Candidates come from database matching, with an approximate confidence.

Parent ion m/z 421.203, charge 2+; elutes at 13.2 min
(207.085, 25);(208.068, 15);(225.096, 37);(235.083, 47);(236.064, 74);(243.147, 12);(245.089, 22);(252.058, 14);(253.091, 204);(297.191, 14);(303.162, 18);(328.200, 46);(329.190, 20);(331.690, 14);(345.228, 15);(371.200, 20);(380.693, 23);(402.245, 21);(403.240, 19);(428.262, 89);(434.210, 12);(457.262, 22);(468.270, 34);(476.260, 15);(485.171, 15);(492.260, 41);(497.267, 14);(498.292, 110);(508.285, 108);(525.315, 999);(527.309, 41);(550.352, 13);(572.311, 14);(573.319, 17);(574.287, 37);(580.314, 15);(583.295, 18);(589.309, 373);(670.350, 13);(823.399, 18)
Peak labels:
m/z 525.315: y5-CH4SO
m/z 589.309: y5
m/z 253.091: b2
m/z 428.262: y4-CH4SO
m/z 235.083: b2-H2O
m/z 328.200: y3-NH3
m/z 492.260: y4
m/z 225.096: a2
m/z 345.228: y3
Best match: DHPM(+15.99)VAR (confidence 0.99)
Modifications: oxidation on M4
Chemical formula: C34H56N12O11S
Monoisotopic mass: 840.3912 Da
Bonds covered: 3 of 6
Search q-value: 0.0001
Taxon: Caulobacter vibrioides
Residues the ladder does not order: D1-H2, V5-R7

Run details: Source organism: Caulobacter vibrioides NA1000. Experimental condition: strain: NA1000; material: whole cells. The protease here was trypsin. Spectra were acquired on timsTOF Pro.